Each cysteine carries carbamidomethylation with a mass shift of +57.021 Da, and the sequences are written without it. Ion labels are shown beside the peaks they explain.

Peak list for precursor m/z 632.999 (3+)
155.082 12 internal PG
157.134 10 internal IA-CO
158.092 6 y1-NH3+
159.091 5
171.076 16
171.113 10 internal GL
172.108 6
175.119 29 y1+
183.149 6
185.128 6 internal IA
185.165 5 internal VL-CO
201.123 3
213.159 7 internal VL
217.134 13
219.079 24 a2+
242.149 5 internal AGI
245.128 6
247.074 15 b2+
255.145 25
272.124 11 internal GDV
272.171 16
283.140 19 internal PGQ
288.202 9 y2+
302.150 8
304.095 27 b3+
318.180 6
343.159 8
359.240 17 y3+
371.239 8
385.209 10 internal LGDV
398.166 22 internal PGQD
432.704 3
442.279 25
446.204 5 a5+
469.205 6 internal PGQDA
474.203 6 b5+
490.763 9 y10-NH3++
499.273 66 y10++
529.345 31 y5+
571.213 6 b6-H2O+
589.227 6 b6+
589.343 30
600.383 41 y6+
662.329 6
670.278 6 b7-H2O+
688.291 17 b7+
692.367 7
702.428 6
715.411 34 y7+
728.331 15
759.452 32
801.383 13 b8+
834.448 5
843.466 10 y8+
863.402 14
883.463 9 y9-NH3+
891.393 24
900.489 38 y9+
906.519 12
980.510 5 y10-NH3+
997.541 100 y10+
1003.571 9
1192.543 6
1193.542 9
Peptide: DMGLGDVLVPGQDAGIALR, probability 0.99
Formula: C81H137N23O27S | Bonds covered: 15 of 18 | Source protein: phosphoglycolate phosphatase (gph-2, Q5LPQ2) | Residues: 29-47 | Protein's organism: Ruegeria pomeroyi | Measured neutral mass: 1895.975 Da
Probable co-eluting peptide: NDLRDNYPFGLFAVPR (3+, m/z 631.99): 272.171 -> y2+ | 343.159 -> b3+ | 371.239 -> y3+ | 442.279 -> y4+ | 589.343 -> y5+ | 702.428 -> y6+ | 728.331 -> b6+ | 759.452 -> y7+ | 891.393 -> b7+ | 906.519 -> y8+ | 1003.571 -> y9+ | 1192.543 -> b10+

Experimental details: Species listed for the study: Alteromonas macleodii and Ruegeria pomeroyi DSS-3. Sample conditions: strain: DSS-3; material: cells; medium: acetate. Proteolysis was carried out with trypsin. MS instrument: Orbitrap Fusion.